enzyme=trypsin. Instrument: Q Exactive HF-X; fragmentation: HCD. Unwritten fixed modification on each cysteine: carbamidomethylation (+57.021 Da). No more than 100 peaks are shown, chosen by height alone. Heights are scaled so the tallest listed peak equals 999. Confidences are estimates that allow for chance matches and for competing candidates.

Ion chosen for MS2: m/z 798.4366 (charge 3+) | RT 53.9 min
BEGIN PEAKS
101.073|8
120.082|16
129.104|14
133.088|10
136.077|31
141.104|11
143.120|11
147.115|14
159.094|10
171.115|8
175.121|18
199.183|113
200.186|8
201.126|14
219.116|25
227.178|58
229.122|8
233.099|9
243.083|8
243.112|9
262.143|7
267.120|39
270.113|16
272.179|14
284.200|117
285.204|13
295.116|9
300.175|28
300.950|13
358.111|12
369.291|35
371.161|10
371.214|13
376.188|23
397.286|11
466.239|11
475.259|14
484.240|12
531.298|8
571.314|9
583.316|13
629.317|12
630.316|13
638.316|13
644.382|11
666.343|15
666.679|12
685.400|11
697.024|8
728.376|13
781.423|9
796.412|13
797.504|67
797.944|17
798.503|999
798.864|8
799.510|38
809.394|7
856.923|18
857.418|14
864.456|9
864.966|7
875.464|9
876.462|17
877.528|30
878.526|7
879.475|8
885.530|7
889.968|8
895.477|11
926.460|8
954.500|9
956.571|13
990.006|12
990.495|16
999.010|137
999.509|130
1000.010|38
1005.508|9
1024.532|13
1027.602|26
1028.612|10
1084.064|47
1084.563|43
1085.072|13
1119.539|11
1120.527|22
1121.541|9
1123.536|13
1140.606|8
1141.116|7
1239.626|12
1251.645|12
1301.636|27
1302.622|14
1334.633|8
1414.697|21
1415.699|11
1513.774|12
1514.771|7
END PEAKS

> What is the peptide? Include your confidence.
IIGLPGDTIVYKEDQLYVNDK
Match confidence: very high

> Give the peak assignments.
147.115	y_1
262.143	y_2
376.188	y_3
475.259	y_4
638.316	y_5
879.475	y_7
1123.536	y_9
1251.645	y_10
1414.697	y_11
1513.774	y_12
864.456	y_14^2
999.010	y_17^2
1084.064	y_19^2
1140.606	y_20^2
227.178	b_2
284.200	b_3
397.286	b_4
129.104	y_1-H2O
990.006	y_17-H2O^2
990.495	y_17-NH3^2
199.183	a_2
369.291	a_4
143.120	int(IG-CO)
171.115	int(IG)
270.113	int(PGD)
371.161	int(PGDT)
583.316	int(PGDTIV)
101.073	imm(Q)
136.077	imm(Y)
200.186	a_2 M+1
285.204	b_3 M+1
999.509	y_17^2 M+1
1000.010	y_17^2 M+2
1084.563	y_19^2 M+1
1085.072	y_19^2 M+2
1141.116	y_20^2 M+1
1415.699	y_11 M+1
1514.771	y_12 M+1

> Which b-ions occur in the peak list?
b2, b3 and b4.

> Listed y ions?
y1, y2, y3, y4, y5, y7, y9, y10, y11, y12, y14, y17, y19 and y20.